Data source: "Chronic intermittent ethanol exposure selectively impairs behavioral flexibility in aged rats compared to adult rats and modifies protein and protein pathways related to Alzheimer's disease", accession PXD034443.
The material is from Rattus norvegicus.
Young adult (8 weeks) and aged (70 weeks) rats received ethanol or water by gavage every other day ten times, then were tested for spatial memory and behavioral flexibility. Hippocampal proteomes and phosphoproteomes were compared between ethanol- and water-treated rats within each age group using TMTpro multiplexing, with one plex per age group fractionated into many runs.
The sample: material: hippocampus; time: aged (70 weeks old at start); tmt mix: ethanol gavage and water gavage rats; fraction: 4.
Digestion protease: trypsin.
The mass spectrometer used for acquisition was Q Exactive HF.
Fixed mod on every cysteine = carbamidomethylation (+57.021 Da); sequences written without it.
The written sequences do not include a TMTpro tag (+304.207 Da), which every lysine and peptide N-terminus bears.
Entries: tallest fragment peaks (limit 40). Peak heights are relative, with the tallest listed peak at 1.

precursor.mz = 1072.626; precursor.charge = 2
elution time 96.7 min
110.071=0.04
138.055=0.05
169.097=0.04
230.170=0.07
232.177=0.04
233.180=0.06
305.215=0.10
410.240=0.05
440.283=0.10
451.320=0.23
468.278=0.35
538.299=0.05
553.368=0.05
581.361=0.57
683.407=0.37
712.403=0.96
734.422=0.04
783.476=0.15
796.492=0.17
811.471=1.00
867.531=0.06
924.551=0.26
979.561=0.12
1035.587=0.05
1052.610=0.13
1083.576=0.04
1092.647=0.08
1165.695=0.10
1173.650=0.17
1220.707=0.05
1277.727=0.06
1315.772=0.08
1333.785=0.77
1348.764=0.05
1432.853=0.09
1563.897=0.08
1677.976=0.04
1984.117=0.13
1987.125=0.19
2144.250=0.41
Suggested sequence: YLMVPALQGALTMK (very strong)
Modifications: only the fixed ones | Chemical formula: C86[13C]14H168N18[15N]4O24S2 | Share of listed intensity explained: 89% | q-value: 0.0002 | Species: Rattus norvegicus | Neutral mass: 2143.237 Da | Stretches of unproven order: P5-A6, T12-M13
Peaks accounted for:
110.071=0.04 [unknown]
138.055=0.05 [unknown]
169.097=0.04 [int(PA)]
230.170=0.07 [unknown]
232.177=0.04 [unknown]
233.180=0.06 [unknown]
305.215=0.10 [intact tag]
410.240=0.05 [int(PALQ)]
440.283=0.10 [a1]
451.320=0.23 [y1]
468.278=0.35 [b1]
538.299=0.05 [int(PALQGA)]
553.368=0.05 [a2]
581.361=0.57 [b2]
683.407=0.37 [y3]
712.403=0.96 [b3]
734.422=0.04 [unknown]
783.476=0.15 [a4]
796.492=0.17 [y4]
811.471=1.00 [b4]
867.531=0.06 [y5]
924.551=0.26 [y6]
979.561=0.12 [b6]
1035.587=0.05 [y7-NH3]
1052.610=0.13 [y7]
1083.576=0.04 [unknown]
1092.647=0.08 [b7]
1165.695=0.10 [y8]
1173.650=0.17 [unknown]
1220.707=0.05 [b8]
1277.727=0.06 [b9]
1315.772=0.08 [y10-H2O]
1333.785=0.77 [y10]
1348.764=0.05 [b10]
1432.853=0.09 [y11]
1563.897=0.08 [y12]
1677.976=0.04 [unknown]
1984.117=0.13 [unknown]
1987.125=0.19 [unknown]
2144.250=0.41 [prec]